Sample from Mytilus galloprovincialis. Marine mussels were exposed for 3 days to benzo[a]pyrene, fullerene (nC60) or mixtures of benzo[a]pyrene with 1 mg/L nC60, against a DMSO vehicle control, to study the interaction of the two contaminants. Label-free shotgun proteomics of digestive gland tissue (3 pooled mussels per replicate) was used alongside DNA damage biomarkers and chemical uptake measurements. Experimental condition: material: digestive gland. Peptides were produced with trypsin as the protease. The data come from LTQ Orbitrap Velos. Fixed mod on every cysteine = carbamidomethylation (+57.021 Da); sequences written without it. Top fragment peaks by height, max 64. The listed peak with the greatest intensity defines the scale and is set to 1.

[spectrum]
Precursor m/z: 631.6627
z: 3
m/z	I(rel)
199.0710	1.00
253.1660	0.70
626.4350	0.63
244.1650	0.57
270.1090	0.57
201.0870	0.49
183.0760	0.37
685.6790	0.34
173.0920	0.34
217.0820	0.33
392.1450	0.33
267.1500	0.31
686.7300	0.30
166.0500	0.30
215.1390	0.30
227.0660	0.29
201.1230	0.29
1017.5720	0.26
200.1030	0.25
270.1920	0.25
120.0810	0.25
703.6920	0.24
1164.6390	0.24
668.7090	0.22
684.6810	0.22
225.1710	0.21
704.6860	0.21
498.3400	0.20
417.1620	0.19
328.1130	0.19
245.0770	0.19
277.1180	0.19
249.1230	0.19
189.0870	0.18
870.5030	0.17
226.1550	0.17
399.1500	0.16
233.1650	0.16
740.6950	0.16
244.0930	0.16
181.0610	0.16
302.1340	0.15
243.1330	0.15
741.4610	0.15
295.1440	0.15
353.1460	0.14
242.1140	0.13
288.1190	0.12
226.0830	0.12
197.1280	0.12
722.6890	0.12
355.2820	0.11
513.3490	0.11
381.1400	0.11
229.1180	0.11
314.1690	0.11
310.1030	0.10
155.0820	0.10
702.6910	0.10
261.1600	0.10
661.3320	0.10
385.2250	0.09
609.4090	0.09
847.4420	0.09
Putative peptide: AQDTAELFFEDIRLPK (prob. 0.99)
Formula: C86H133N21O27 | Mass error: -0.9 ppm | Matched intensity: 33% | Backbone bonds with an ion: 8 of 15 | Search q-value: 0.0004 | Source protein: Long-chain-acyl-CoA dehydrogenase (MGAL_10B011038, A0A8B6FHR5) | Protein's organism: Mytilus galloprovincialis | Stretches of unproven order: A1-Q2, D3-L7, R13-L14, P15-K16
Assigned peaks: {"120.0810": "imm F", "183.0760": "b_2-NH3", "200.1030": "b_2", "226.1550": "y_2-H2O", "244.1650": "y_2", "270.1090": "DTA-H2O internal", "288.1190": "DTA internal", "302.1340": "TAE internal", "314.1690": "AEL internal", "392.1450": "FED internal", "399.1500": "b_4-NH3", "417.1620": "DTAE internal", "513.3490": "y_4", "609.4090": "y_5-NH3", "626.4350": "y_5", "741.4610": "y_6", "847.4420": "y_14^2", "870.5030": "y_7", "1017.5720": "y_8", "1164.6390": "y_9"}